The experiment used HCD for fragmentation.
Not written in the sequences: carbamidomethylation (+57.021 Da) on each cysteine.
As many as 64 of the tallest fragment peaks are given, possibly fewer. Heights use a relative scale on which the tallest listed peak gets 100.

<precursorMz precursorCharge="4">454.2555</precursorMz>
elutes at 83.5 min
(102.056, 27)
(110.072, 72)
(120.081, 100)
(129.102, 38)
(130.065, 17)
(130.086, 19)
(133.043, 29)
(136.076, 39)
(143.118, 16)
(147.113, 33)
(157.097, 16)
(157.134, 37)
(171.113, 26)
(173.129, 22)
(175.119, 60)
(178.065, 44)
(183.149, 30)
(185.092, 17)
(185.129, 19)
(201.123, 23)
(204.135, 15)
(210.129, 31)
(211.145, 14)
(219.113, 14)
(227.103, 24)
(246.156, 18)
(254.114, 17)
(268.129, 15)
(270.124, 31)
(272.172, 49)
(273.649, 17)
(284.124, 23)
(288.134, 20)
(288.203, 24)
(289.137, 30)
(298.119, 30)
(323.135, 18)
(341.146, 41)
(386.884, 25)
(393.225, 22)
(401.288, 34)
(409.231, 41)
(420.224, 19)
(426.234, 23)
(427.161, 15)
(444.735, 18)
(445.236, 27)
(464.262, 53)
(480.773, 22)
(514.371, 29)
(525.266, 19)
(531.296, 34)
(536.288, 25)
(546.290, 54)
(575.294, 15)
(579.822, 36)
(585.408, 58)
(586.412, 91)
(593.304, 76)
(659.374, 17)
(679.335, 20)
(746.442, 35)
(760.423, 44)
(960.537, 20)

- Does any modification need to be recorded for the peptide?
  Negative.

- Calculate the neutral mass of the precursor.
  The neutral mass is 1812.993 Da, from (m/z − 1.00728) × 4.

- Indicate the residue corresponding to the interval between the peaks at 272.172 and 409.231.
  Subtraction gives 137.059, which matches the residue mass of histidine (H) (137.059).

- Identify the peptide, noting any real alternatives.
  IAPSSSLPTSLTIHHPR (near certain, 99%)

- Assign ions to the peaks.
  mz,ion
110.072,imm(H)
157.134,a(2)
175.119,y(1)
185.129,b(2)
272.172,y(2)
273.649,y(4)++
386.884,y(10)+++
409.231,y(3)
480.773,y(8)++
525.266,b(6)-H2O
531.296,y(9)++
546.290,y(4)
579.822,y(10)++
659.374,y(5)
760.423,y(6)
960.537,y(8)

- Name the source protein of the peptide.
  Desmoglein-1 (DSG1, Q02413), residues 899 to 915.

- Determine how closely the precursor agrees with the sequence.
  +4.5 ppm, based on a calculated m/z of 454.2534.

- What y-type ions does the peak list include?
  y1, y2, y3, y4, y5, y6, y8, y9 and y10.

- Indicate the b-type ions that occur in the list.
  b2.